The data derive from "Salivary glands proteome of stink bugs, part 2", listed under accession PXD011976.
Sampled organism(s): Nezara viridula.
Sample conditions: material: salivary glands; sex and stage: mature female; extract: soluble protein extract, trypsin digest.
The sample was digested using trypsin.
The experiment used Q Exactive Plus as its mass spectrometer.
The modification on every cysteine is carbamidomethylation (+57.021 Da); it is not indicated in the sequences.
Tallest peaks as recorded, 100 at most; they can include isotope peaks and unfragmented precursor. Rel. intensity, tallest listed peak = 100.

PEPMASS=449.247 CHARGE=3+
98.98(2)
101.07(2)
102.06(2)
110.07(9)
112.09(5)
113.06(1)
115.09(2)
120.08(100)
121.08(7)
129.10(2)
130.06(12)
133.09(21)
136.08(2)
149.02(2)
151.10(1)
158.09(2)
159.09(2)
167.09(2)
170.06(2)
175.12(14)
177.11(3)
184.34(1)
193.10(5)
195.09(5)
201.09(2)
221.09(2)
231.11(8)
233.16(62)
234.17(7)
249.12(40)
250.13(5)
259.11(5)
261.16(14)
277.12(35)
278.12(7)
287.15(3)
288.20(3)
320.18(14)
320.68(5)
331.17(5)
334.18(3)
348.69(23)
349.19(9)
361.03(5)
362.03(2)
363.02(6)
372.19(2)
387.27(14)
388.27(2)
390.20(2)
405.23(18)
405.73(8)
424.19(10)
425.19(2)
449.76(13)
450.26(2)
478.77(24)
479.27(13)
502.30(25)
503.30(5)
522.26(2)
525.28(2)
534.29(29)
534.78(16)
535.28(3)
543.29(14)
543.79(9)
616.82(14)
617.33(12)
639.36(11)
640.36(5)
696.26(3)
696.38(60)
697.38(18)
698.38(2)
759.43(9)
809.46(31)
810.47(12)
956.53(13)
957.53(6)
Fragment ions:
* 102.06 = immonium E
* 110.07 = immonium H
* 112.09 = immonium R-NH3
* 120.08 = immonium F
* 121.08 = immonium F isotope
* 158.09 = y1-NH3+
* 167.09 = internal GH-CO
* 175.12 = y1+
* 195.09 = internal GH
* 233.16 = a2+
* 234.17 = a2+ isotope
* 249.12 = internal FE-CO
* 250.13 = internal FE-CO isotope
* 259.11 = internal FE-H2O
* 261.16 = b2+
* 277.12 = internal FE
* 278.12 = internal FE isotope
* 288.20 = y2+
* 320.18 = y5++
* 320.68 = y5++ isotope
* 348.69 = y6++
* 349.19 = y6++ isotope
* 372.19 = b3-H2O+
* 387.27 = y3+
* 388.27 = y3+ isotope
* 390.20 = b3+
* 405.23 = y7++
* 405.73 = y7++ isotope
* 424.19 = internal FEF
* 425.19 = internal FEF isotope
* 478.77 = y8++
* 479.27 = y8++ isotope
* 502.30 = y4+
* 503.30 = y4+ isotope
* 534.29 = y9-H2O++
* 534.78 = y9-H2O++ isotope
* 535.28 = y9-H2O++ 2nd isotope
* 543.29 = y9++
* 543.79 = y9++ isotope
* 616.82 = y10++
* 617.33 = y10++ isotope
* 639.36 = y5+
* 640.36 = y5+ isotope
* 696.38 = y6+
* 697.38 = y6+ isotope
* 698.38 = y6+ 2nd isotope
* 809.46 = y7+
* 810.47 = y7+ isotope
* 956.53 = y8+
Best candidate: LFEFLGHDVLR (very high)
Calculated monoisotopic mass: 1344.7190 Da
Intensity explained: 85%
Bonds covered: 10 of 10
Protein: Arginyl tRNA synthetase N-terminal domain-containing protein (NEZAVI_LOCUS15576, A0A9P0MUT7)
Protein's organism: Nezara viridula
Residues the ladder does not order: none